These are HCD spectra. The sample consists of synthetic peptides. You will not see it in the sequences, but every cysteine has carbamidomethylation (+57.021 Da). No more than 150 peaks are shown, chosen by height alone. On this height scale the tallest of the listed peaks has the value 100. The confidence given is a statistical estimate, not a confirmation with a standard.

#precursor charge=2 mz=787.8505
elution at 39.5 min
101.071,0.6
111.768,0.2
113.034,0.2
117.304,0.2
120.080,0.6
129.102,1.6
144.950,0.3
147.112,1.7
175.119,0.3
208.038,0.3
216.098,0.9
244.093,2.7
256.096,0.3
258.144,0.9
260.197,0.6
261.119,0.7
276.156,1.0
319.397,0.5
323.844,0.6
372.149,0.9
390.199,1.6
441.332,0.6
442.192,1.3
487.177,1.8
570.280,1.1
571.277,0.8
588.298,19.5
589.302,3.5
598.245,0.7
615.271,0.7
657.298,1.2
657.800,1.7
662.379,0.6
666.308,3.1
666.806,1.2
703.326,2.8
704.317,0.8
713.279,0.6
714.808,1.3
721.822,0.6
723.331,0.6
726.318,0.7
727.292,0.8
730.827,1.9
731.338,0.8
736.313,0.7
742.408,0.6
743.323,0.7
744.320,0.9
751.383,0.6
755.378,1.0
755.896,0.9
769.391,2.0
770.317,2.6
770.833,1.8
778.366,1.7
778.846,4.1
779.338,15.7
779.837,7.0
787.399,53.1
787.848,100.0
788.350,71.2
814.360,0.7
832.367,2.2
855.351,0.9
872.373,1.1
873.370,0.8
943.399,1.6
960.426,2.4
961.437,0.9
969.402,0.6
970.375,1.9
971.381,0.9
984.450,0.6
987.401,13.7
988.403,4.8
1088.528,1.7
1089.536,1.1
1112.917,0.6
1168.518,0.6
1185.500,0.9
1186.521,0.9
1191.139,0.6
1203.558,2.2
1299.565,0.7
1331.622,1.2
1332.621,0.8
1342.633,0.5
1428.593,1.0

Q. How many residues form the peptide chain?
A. A total of 13 residues.

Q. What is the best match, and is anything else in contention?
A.
* NEQDKQEDPTNEK	near certain, 99%

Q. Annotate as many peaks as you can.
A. Imm-Q 101.071, y1-H2O 129.102, y1 147.112, a2 216.098, b2 244.093, y2-H2O 258.144, y2 276.156, b3 372.149, y3 390.199, internal PTNE 442.192, b4 487.177, y5-H2O 570.280, y5-NH3 571.277, y5 588.298, y5 13C 589.302, b5-NH3 598.245, b5 615.271, y11-H2O²⁺ 657.298, y11-NH3²⁺ 657.800, y11²⁺ 666.308, y11²⁺ 13C 666.806, y6 703.326, y12-H2O²⁺ 721.822, y12²⁺ 730.827, b6 743.323, parent-H2O²⁺ 778.846, parent-NH3²⁺ 779.338, parent-NH3²⁺ 13C 779.837, parent²⁺ 787.848, parent²⁺ 13C 788.350, y7-H2O 814.360, y7 832.367, b7-NH3 855.351, b7 872.373, b7 13C 873.370, y8-NH3 943.399, y8 960.426, y8 13C 961.437, b8-NH3 970.375, b8-NH3 13C 971.381, b8 987.401, b8 13C 988.403, y9 1088.528, y9 13C 1089.536, b10 1185.500, y10-NH3 1186.521, y10 1203.558, y11 1331.622, y11 13C 1332.621, b12 1428.593

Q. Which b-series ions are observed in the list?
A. b2, b3, b4, b5, b6, b7, b8, b10 and b12.